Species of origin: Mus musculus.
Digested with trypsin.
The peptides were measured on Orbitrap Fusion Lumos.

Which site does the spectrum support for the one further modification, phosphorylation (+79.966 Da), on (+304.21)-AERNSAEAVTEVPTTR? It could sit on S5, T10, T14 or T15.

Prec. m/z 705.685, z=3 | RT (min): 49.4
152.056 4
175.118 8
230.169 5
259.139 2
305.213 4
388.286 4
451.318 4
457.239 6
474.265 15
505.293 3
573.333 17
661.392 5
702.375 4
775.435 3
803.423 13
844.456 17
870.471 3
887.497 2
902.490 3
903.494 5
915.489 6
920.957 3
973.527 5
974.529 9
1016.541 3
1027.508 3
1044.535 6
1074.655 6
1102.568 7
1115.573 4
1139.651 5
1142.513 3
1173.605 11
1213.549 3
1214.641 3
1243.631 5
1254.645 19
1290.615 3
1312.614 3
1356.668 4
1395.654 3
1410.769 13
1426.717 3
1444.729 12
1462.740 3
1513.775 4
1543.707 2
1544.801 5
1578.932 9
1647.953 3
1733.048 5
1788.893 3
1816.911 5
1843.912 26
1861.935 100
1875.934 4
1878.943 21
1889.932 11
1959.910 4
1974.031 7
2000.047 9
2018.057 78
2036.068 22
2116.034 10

With the modification at S5, the peptide reads (+304.21)-AERNS(+79.97)AEAVTEVPTTR. It is S5, and not T10, that fits y7 at 803.423, y10 at 1102.568 and y11 at 1173.605. Looking at y4 at 474.265, y5 at 573.333 and y7 at 803.423, the match is with S5, not with T14. y4 at 474.265, y5 at 573.333 and y7 at 803.423 can be matched with the modification on S5, but not with it on T15.

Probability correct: 99%
Peak annotations: 175.118 = y1; 474.265 = y4; 573.333 = y5; 702.375 = y6; 803.423 = y7; 902.490 = y8; 973.527 = y9; 1102.568 = y10; 1173.605 = y11; 505.293 = b2; 661.392 = b3; 775.435 = b4; 1142.513 = b7; 1213.549 = b8; 1312.614 = b9; 259.139 = y2-NH3; 457.239 = y4-NH3; 1356.668 = y13-H3PO4; 844.456 = b5-H3PO4; 915.489 = b6-H3PO4; 1044.535 = b7-H3PO4; 1115.573 = b8-H3PO4; 1214.641 = b9-H3PO4; 1395.654 = b10-H2O; 1444.729 = b11-H3PO4; 305.213 = intact tag